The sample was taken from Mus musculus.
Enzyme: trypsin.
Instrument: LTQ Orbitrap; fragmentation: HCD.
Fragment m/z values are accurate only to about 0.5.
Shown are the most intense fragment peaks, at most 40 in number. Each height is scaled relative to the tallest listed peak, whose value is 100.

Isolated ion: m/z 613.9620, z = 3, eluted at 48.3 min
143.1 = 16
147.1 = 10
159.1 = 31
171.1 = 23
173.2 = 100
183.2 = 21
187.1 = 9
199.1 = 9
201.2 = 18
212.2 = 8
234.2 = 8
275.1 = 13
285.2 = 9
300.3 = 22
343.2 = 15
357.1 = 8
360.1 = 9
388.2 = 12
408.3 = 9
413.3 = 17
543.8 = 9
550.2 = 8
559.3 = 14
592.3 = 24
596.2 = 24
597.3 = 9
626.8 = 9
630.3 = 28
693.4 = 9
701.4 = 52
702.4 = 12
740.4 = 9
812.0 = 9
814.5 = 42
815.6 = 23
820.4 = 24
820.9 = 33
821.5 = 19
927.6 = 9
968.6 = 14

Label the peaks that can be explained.
173.2 a2, 820.4 y14^2+, 592.3 y6, 183.2 b2-H2O, 201.2 b2, 343.2 b3-H2O, 968.6 y9, 147.1 y1, 693.4 y7, 740.4 y13^2+, 408.3 y4, 626.8 y11^2+, 234.2 y2

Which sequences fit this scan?
SLC[Carbamidomethyl]NIFHFQTPSSSSK
Assignment confidence: near certain

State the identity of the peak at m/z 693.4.
The ion at m/z 693.4 is y7, corresponding to the last 7 residues (TPSSSSK), charge 1+.

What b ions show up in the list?
b2.

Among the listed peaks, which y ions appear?
y1, y2, y4, y6, y7, y9, y11, y13 and y14.

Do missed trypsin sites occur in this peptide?
There are none.